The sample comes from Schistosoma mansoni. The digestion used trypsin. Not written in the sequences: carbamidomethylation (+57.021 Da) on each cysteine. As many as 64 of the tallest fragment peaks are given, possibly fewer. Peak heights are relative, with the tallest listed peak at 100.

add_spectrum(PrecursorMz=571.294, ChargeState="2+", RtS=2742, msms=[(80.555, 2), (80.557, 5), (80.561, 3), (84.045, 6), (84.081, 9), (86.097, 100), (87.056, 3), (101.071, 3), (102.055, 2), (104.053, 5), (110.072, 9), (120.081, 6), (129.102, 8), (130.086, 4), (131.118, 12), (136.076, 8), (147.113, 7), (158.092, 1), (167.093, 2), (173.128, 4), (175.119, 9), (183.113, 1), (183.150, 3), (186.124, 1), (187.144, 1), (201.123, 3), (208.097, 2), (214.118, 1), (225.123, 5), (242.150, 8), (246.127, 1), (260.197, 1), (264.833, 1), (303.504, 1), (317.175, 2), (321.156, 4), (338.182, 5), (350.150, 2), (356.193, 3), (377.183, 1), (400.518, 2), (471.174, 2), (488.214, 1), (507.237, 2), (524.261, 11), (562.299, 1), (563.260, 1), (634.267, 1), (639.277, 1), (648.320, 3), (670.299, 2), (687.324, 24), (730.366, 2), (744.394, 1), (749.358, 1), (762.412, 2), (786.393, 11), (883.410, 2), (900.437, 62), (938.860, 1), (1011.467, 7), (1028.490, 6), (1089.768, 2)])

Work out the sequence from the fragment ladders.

Precursor neutral mass is 1140.573 Da (m/z 571.294, charge state 2+).

y series, read from the C-terminus, beginning at water plus a proton (19.018):
y1 175.119: +156.101 = R
y2 338.182: +163.063 = Y
y3 524.261: +186.079 = W
y4 687.324: +163.063 = Y
y5 786.393: +99.069 = V
y6 900.437: +114.044 = N
y7 1028.490: +128.053 = Q
From the end of the y ladder to the whole peptide (MH+): 113.09 = L/I

In the b series, reading runs from the N-terminus and begins at a proton (1.007):
b2 242.150: +241.143 = tentatively L/I + Q, order unknown
b3 356.193: +114.043 = N

The spectrum matches IQNVYWYR, whose calculated mass is 1140.572 Da. The ladders do not distinguish L from I.

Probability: 0.99
Assignments:
immonium L/I	86.097
y6	900.437
y4	687.324
y5	786.393
y3	524.261
y1	175.119
b2	242.150
immonium Y	136.076
y7-NH3	1011.467
y7	1028.490
immonium Q-NH3	84.045
b2-NH3	225.123
y2	338.182
y2-NH3	321.156
b3	356.193
immonium Q	101.071
immonium N	87.056
y6-NH3	883.410
YW internal	350.150
y3-NH3	507.237
y4-NH3	670.299
NV-CO internal	186.124
NVYW internal	563.260
y1-NH3	158.092
NVY internal	377.183
NV internal	214.118